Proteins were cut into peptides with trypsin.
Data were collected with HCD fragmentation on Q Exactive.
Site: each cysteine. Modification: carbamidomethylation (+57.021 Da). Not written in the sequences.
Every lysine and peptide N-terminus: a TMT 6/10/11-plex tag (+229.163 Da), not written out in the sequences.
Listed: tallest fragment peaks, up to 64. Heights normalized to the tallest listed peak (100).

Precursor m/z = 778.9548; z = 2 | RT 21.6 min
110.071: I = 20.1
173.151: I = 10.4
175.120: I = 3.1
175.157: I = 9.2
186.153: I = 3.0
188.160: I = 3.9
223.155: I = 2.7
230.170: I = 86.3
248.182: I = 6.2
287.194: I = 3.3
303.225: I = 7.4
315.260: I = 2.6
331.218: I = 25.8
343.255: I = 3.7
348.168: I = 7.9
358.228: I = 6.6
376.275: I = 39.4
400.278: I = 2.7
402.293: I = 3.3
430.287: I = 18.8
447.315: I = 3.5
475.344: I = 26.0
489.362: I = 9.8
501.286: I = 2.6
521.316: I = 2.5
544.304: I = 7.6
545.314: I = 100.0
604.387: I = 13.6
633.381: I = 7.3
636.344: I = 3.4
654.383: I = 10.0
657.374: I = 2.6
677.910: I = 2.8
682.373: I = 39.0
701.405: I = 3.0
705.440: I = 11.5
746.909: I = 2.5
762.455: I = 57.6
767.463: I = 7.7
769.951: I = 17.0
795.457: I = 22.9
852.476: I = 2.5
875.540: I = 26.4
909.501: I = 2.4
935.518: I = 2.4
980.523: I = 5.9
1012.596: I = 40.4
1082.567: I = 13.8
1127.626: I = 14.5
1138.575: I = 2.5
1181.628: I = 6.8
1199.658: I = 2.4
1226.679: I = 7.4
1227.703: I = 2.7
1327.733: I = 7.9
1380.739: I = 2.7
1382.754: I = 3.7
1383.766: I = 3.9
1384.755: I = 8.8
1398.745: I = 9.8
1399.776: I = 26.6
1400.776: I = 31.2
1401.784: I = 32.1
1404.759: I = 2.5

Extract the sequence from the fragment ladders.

The precursor's neutral mass is 1555.895 Da, given m/z 778.9548 and charge 2+.

The y ladder begins at 19.018 (water plus a proton) and is read from the C-terminus:
y1 376.275: +357.257 = K(+229.16)
y2 475.344: +99.069 = V
y3 604.387: +129.043 = E
y4 705.440: +101.053 = T
y5 762.455: +57.015 = G
y6 875.540: +113.085 = L/I
y7 1012.596: +137.056 = H
y8 1127.626: +115.030 = D
From the final y ion to the whole peptide (MH+): 429.28 = possibly L/I + S, or T + V, after taking off the terminal +229.16

b ladder as read from the N-terminus, with a proton (1.007) as the base:
b1 331.218: +330.211 = T with the terminal +229.16
b2 430.287: +99.069 = V
b3 545.314: +115.027 = D
b4 682.373: +137.059 = H
b5 795.457: +113.084 = L/I
b6 852.476: +57.019 = G
b8 1082.567: +230.091 = possibly E + T, or M + V
b9 1181.628: +99.061 = V
How far from the last b ion to MH+ minus water? 357.26 = K(+229.16)

With a calculated mass of 1555.898 Da, TVDHLGTEVK is the matched peptide. The masses do not tell L from I, so that choice is not read from the ladders.

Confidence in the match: very strong, 99%
Marked peaks: 110.071 (immonium H), 230.170 (tag ion), 303.225 (a1), 331.218 (b1), 376.275 (y1), 402.293 (a2), 430.287 (b2), 475.344 (y2), 545.314 (b3), 604.387 (y3), 682.373 (b4), 705.440 (y4), 762.455 (y5), 767.463 (a5), 769.951 (precursor-H2O++), 795.457 (b5), 852.476 (b6), 875.540 (y6), 935.518 (b7-H2O), 1012.596 (y7), 1082.567 (b8), 1127.626 (y8), 1181.628 (b9)